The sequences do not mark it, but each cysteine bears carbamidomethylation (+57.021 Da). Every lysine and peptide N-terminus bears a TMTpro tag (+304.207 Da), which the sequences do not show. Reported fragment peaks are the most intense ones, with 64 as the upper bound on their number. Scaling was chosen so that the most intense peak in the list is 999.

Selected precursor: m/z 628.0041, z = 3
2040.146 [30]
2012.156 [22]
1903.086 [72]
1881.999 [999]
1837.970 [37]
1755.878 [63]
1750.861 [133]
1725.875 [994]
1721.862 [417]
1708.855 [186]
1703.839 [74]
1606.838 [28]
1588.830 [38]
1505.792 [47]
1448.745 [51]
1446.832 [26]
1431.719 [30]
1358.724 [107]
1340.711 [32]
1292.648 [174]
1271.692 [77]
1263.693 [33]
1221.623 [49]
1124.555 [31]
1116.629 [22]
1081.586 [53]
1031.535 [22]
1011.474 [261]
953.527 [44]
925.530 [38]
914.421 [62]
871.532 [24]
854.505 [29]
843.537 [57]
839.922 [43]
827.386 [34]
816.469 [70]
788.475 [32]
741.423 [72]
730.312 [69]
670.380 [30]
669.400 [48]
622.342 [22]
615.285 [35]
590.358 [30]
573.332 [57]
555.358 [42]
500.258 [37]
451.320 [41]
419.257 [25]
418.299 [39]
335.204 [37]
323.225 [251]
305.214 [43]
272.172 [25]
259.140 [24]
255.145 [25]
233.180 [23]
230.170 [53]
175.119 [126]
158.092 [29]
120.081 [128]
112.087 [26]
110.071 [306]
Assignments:
ion	m/z
y1 +R	175.119
y7	827.386
y8 +S	914.421
y9 +P	1011.474
y10 +L	1124.555
y12 +PA	1292.648
y13 +R	1448.745
b2 +ER	590.358
b5 +PAL	871.532
b9	1271.692
b10 +S	1358.724
b11 +F	1505.792
b12 +T	1606.838
y1-17	158.092
y2-17	259.140
y13-17	1431.719
b2-17	573.332
b3-18	669.400
b3-17	670.380
b3-18^2	335.204
b4-17	741.423
b5-17	854.505
b10-18	1340.711
b12-18	1588.830
a5	843.537
parent	1881.999
Imm-R-17	112.087
Imm-F	120.081
cleaved tag	305.214
Best match: ERPALPSSESFTTR - 99%
PTMs: only the fixed ones | Molecular formula: C75[13C]7H133N21[15N]2O27 | Calculated mass: 1880.9917 Da | Precursor error: -0.6 ppm | Bonds covered: 11 of 13 | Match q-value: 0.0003 | Precursor neutral mass: 1880.990 Da | Order not fixed by the main ion series: P3-A4, S8-E9

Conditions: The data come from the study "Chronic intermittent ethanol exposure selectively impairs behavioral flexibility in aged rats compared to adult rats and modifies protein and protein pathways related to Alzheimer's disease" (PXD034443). Material from Rattus norvegicus was analysed. Recorded for this sample: material: hippocampus; time: young adult (8 weeks old at start); tmt mix: ethanol gavage and water gavage rats; fraction: 20. Digestion protease: trypsin. For these measurements the instrument was Q Exactive HF.